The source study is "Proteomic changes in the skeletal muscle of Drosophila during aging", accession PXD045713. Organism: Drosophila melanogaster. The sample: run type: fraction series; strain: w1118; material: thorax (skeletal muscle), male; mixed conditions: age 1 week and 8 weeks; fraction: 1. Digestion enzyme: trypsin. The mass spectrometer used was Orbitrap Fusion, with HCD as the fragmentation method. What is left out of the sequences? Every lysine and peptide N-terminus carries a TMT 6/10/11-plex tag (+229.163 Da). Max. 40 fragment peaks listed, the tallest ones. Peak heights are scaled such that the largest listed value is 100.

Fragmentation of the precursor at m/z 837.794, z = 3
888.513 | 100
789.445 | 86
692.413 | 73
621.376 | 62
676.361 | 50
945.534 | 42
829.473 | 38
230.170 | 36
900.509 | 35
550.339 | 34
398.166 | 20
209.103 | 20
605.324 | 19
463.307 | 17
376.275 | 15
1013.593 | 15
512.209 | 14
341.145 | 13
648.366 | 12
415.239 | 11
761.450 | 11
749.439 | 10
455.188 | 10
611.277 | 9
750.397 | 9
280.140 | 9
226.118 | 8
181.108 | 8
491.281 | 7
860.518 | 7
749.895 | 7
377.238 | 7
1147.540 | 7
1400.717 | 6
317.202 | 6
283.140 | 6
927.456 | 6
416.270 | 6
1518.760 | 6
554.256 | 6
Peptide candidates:
  FNNALVGPQDNVIAHAASSK - very strong, 99%
Formula: C105[13C]8H181N29[15N]2O33; Backbone bonds with an ion: 15 of 19; Source protein: GH23390p (Dmel\CG6028, Q95SI7); Protein positions: 113-132
Peak annotations:
888.513 | 100 = b6+
789.445 | 86 = b5+
692.413 | 73 = y5+
621.376 | 62 = y4+
676.361 | 50 = b4+
945.534 | 42 = b7+
829.473 | 38 = y6+
230.170 | 36 = whole tag
900.509 | 35 = y7+
550.339 | 34 = y3+
398.166 | 20 = internal GPQD
209.103 | 20 = internal AH
605.324 | 19 = b3+
463.307 | 17 = y2+
376.275 | 15 = y1+
1013.593 | 15 = y8+
512.209 | 14 = ?
341.145 | 13 = internal PQD
648.366 | 12 = a4+
415.239 | 11 = y6++
761.450 | 11 = a5+
749.439 | 10 = ?
455.188 | 10 = internal PQDN
611.277 | 9 = ?
750.397 | 9 = ?
280.140 | 9 = internal AHA
226.118 | 8 = internal PQ
181.108 | 8 = internal AH-CO
491.281 | 7 = b2+
860.518 | 7 = a6+
749.895 | 7 = ?
377.238 | 7 = b1+
1147.540 | 7 = ?
1400.717 | 6 = ?
317.202 | 6 = ?
283.140 | 6 = internal GPQ
927.456 | 6 = ?
416.270 | 6 = ?
1518.760 | 6 = ?
554.256 | 6 = internal PQDNV